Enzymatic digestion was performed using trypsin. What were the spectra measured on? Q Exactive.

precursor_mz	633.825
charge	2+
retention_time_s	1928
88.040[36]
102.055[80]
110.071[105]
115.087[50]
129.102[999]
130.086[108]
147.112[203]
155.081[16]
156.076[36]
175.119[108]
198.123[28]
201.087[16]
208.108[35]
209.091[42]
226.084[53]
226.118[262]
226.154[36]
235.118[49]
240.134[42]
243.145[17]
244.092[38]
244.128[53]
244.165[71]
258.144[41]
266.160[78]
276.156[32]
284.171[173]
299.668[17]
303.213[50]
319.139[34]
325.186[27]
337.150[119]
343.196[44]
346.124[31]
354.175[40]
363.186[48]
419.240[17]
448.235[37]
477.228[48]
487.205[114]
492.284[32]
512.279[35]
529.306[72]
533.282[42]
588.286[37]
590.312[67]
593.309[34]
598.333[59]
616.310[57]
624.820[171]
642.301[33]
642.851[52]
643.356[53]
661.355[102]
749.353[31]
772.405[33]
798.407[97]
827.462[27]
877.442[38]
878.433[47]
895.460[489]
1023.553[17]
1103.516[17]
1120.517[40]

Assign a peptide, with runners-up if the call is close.
ENKPHALNSEK - 99%

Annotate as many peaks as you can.
102.055 [a1]; 110.071 [imm H]; 129.102 [y1-H2O]; 130.086 [y1-NH3]; 147.112 [y1]; 226.084 [b2-H2O]; 244.092 [b2]; 258.144 [y2-H2O]; 276.156 [y2]; 354.175 [b3-H2O]; 363.186 [y3]; 419.240 [internal-PHAL]; 448.235 [y8²⁺]; 477.228 [y4]; 512.279 [y9²⁺]; 533.282 [internal-PHALN]; 588.286 [b5-H2O]; 590.312 [y5]; 624.820 [p-H2O²⁺]; 661.355 [y6]; 772.405 [b7-H2O]; 798.407 [y7]; 877.442 [y8-H2O]; 878.433 [y8-NH3]; 895.460 [y8]; 1023.553 [y9]; 1103.516 [b10-NH3]

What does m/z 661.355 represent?
Peak m/z 661.355 -> y6: the last 6 residues (ALNSEK), charge 1+.

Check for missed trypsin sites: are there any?
No, none.

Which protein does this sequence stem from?
Secretogranin-2 (SCG2, F6ZTY9, Macaca mulatta), residues 131 to 141 (not unique: other genes encoding it, 1).